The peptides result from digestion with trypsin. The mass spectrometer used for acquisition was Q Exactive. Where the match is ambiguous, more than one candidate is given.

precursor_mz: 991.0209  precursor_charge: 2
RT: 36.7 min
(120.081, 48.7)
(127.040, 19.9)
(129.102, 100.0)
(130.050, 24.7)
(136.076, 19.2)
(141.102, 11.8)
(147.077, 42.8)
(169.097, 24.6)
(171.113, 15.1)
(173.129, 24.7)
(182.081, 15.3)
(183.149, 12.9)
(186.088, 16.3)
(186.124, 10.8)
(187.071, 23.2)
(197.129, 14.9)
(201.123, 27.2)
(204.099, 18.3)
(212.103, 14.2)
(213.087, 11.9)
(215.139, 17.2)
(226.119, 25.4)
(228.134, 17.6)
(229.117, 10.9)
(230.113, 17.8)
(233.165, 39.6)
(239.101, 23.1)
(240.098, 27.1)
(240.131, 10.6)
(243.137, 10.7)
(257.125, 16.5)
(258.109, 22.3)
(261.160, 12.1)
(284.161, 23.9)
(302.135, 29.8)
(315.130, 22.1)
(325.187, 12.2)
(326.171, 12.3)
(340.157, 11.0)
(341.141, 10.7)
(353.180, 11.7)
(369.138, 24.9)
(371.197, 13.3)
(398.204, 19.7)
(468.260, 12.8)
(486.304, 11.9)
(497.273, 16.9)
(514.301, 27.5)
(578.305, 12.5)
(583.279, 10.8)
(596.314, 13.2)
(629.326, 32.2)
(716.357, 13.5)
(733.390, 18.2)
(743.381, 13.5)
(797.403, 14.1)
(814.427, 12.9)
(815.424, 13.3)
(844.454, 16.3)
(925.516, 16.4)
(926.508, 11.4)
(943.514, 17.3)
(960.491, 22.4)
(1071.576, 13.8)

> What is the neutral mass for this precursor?
The calculation (m/z − 1.00728) × 2 returns 1980.027 Da.

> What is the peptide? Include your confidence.
KTANVDSKVQQELTSLGY
Confidence: 90%
Close rivals: none

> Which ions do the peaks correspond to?
629.326  b6
302.135  internal VDS
514.301  b5
284.161  b3-NH3
239.101  y2
398.204  b4-NH3
136.076  Imm-Y
943.514  b9
497.273  b5-NH3
925.516  b9-H2O
844.454  b8
182.081  y1
1071.576  b10
716.357  b7
815.424  b15²⁺
486.304  a5
926.508  b9-NH3

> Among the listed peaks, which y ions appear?
y1 and y2.

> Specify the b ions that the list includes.
b5, b6, b7, b8, b9, b10 and b15.

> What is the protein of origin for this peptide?
60S ribosomal protein (AA0117_g7204, A0A177DWA3, Alternaria alternata), residues 185 to 202.